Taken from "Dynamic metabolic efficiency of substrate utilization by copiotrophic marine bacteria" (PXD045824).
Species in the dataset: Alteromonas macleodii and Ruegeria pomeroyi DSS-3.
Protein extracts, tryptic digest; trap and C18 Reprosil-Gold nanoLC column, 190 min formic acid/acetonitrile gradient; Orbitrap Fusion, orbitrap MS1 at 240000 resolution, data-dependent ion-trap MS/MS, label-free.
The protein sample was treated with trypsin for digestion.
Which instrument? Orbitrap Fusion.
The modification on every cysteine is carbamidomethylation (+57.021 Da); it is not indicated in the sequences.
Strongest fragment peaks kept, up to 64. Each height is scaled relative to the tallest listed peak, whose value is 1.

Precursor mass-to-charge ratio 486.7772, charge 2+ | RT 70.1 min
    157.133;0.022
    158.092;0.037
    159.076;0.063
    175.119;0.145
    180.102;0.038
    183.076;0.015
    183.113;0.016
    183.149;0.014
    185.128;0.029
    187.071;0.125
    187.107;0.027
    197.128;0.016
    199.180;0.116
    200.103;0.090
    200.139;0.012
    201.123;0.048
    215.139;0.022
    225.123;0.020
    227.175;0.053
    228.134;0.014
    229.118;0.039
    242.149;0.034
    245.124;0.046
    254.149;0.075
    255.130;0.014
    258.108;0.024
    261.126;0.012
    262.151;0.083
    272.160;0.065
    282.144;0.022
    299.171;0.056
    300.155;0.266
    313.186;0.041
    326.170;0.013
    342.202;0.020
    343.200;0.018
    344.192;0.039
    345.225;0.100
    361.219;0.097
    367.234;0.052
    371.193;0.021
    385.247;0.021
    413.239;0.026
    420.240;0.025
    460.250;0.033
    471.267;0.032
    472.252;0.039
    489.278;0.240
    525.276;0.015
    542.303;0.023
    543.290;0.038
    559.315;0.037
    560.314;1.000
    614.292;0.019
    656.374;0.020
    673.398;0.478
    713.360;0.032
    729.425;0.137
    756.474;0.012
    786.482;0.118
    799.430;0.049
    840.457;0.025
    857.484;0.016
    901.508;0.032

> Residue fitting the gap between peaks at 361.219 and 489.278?
A difference of 128.059 is observed; it matches glutamine (Q), residue mass 128.059.

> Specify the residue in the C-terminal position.
Arginine, R.

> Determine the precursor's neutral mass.
The m/z less the proton mass (1.00728), all multiplied by 2, is 971.540 Da.

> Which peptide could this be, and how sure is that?
1) ADLLAQVSR | very strong, 99%

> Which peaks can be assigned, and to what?
560.314,y5+
673.398,y6+
300.155,b3+
489.278,y4+
175.119,y1+
187.071,b2+
786.482,y7+
199.180,int(LL-CO)
361.219,y3+
200.103,int(AQ)
262.151,y2+
272.160,a3+
159.076,a2+
227.175,int(LL)
201.123,int(DL-CO)
245.124,y2-NH3+
313.186,int(LAQ)
472.252,y4-NH3+
229.118,int(DL)
344.192,y3-NH3+
543.290,y5-NH3+
158.092,y1-NH3+
901.508,y8+
471.267,y4-H2O+
185.128,int(LA)
187.107,int(VS)
413.239,b4+
542.303,y5-H2O+
282.144,b3-H2O+
157.133,int(LA-CO)
385.247,a4+
342.202,int(DLL)
656.374,y6-NH3+
228.134,int(QV)
200.139,int(QV-CO)
Likely co-fragmented peptide: IQGIVDGLR [z=2] - b2+ 242.149, b3+ 299.171, y3+ 345.225, y4+ 460.250, y5+ 559.315, y7+ 729.425, y8+ 857.484